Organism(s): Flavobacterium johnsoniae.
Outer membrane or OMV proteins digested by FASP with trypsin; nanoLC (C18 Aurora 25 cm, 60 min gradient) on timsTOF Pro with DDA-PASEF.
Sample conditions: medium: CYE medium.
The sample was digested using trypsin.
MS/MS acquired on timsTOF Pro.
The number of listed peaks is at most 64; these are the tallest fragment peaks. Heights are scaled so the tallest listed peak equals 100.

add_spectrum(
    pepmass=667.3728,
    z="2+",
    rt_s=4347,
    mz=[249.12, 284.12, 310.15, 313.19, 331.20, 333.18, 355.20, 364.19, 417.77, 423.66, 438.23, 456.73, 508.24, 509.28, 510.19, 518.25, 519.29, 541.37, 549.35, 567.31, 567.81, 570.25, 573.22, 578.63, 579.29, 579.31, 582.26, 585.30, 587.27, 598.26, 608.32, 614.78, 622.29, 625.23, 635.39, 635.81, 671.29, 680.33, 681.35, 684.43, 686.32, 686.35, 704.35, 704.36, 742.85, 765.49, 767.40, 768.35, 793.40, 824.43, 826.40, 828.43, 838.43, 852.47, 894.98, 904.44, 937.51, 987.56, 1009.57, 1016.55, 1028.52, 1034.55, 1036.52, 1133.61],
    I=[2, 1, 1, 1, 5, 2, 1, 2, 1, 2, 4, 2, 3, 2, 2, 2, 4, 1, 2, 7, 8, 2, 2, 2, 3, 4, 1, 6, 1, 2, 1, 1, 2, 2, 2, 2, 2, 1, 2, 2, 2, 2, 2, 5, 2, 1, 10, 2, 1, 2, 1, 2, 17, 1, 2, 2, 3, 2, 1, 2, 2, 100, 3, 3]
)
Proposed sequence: LSVPVASTFTPSK
Conf.: firm, 99%
Mods: none; Formula: C61H100N14O19; Calculated mass: 1332.7289 Da; Share of listed intensity explained: 62%; Neutral mass: 1332.731 Da; Order not fixed by the main ion series: L1-S2, S7-T8, F9-T10, P11-K13
Ions assigned:
y3 331.20
y5 579.31
y7 767.40
y8 838.43
y9 937.51
y10 1034.55
y11 1133.61
y11(2+) 567.31
y3-18 313.19
y10-18 1016.55
b6-18 549.35
internal-PVAS 355.20
y11(2+) isotope 567.81